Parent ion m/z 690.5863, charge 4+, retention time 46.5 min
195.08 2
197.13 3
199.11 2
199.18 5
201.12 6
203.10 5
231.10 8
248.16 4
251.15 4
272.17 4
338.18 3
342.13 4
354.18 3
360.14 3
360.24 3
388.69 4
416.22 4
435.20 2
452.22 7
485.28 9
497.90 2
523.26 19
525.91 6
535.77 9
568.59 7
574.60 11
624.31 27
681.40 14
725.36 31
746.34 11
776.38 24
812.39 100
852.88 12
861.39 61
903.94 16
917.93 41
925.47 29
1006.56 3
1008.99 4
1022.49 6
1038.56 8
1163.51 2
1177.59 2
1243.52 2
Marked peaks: y2 +YR = 338.18, y3 +N = 452.22, y4 +A = 523.26, y5 +T = 624.31, y6 +T = 725.36, y7 +S = 812.39, y8 +I = 925.47, y9 +L = 1038.56, b9 2+ = 535.77, b12 2+ +YEE = 746.34, b12 3+ = 497.90, b14 2+ +TE = 861.39, b14 3+ = 574.60, b15 2+ +L = 917.93, y3-NH3 = 435.20, y6-H2O 2+ = 354.18, b14-NH3 2+ = 852.88, b17-H2O 2+ = 1008.99, internal-IS = 201.12, internal-TT = 203.10, internal-ET = 231.10, internal-EET-H2O = 342.13, internal-EET = 360.14
Proposed peptides:
  ERRDGVNKDYEETELISTTANYR, high
Modifications: none; Molecular formula: C115H183N35O44; Matched intensity: 77%; Cleavages seen: 10 of 22; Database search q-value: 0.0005; Protein's organism: Mus musculus; Order not shown by the fragments: E1-D9, Y10-E12, T13-E14, Y22-R23

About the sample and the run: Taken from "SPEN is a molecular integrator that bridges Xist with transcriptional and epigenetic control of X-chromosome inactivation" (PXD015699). The sample comes from Mus musculus. Proteins were digested with trypsin. The measurements used Q Exactive HF-X as the mass spectrometer and HCD for fragmentation.